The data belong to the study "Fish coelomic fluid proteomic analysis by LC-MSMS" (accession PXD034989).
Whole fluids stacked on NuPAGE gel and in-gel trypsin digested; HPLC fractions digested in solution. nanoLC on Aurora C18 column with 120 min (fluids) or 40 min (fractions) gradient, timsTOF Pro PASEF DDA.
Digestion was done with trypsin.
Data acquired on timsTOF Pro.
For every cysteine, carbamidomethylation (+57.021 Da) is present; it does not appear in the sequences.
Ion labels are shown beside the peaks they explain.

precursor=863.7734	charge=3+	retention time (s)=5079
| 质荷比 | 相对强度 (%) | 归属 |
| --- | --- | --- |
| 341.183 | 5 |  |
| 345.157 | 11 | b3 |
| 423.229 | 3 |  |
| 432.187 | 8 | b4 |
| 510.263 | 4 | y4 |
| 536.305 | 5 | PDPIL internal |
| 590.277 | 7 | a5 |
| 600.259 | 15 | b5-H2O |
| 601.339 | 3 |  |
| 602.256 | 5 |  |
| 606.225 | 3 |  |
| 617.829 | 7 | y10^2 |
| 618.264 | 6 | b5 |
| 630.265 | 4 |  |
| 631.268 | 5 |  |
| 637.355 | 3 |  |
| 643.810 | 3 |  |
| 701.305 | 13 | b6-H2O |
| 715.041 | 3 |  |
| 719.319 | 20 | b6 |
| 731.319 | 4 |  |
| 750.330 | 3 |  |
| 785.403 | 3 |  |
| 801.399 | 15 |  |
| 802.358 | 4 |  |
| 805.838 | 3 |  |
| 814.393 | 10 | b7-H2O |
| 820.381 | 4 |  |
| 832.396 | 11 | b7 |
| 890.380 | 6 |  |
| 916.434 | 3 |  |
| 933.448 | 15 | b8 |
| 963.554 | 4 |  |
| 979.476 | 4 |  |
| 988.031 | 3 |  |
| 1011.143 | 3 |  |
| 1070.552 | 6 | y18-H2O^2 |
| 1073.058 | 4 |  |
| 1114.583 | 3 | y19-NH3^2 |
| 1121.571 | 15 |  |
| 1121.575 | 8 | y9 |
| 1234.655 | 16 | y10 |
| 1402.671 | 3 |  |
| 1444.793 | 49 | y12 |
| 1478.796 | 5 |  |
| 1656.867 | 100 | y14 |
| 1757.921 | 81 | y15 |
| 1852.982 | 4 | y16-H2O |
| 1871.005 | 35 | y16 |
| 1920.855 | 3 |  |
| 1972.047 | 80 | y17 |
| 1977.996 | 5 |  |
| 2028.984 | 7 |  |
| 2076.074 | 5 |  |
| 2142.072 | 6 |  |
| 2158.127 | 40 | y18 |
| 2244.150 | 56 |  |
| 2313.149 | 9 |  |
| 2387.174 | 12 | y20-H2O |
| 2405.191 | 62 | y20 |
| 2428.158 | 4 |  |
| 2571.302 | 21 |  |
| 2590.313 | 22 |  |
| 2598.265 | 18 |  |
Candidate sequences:
1) AICSWTLTPDPILPTHYIATYR (very strong)
PTMs: only the fixed ones | Mass error: -4.4 ppm | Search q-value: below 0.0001 | Observed mass: 2588.298 Da | Residues the ladder does not order: A1-I2, P9-D10, P11-I12, P14-I18, A19-R22